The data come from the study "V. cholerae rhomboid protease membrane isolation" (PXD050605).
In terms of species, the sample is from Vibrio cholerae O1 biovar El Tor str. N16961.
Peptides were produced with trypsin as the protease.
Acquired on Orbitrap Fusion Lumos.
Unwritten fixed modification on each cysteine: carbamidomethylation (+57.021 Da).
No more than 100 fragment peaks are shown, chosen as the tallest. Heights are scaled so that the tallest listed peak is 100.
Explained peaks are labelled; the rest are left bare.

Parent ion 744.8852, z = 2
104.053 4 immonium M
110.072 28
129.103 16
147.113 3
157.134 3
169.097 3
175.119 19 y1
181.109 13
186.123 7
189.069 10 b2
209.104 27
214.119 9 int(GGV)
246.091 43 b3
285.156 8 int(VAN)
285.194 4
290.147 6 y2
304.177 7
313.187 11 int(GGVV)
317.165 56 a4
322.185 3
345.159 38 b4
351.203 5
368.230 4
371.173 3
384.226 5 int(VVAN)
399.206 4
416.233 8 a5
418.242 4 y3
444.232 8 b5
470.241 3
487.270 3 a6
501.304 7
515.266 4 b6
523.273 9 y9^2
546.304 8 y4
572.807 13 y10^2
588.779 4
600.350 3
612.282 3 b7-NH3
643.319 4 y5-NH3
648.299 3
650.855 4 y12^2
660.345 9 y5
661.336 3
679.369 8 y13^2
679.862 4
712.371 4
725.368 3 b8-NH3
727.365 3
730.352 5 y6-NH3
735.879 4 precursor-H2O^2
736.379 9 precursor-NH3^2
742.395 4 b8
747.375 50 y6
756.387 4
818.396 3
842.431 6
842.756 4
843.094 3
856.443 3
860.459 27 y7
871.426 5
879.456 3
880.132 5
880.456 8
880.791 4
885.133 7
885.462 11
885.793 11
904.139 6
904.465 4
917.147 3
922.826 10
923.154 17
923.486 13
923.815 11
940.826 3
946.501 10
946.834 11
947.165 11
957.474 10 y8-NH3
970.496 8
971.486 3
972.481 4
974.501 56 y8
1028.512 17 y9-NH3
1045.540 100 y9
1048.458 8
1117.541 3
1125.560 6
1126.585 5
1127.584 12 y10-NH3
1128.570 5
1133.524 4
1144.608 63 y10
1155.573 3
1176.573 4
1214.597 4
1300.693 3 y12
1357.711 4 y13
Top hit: MGGVVANISNQKDR
Probability correct: 0.99
Modified residues: none | Elemental formula: C60H105N21O21S | Calculated mass: 1487.7515 Da | Precursor error: +2.9 ppm | Intensity explained: 63% | Protein's organism: Vibrio cholerae | Neutral mass: 1487.756 Da | Order taken from the database: none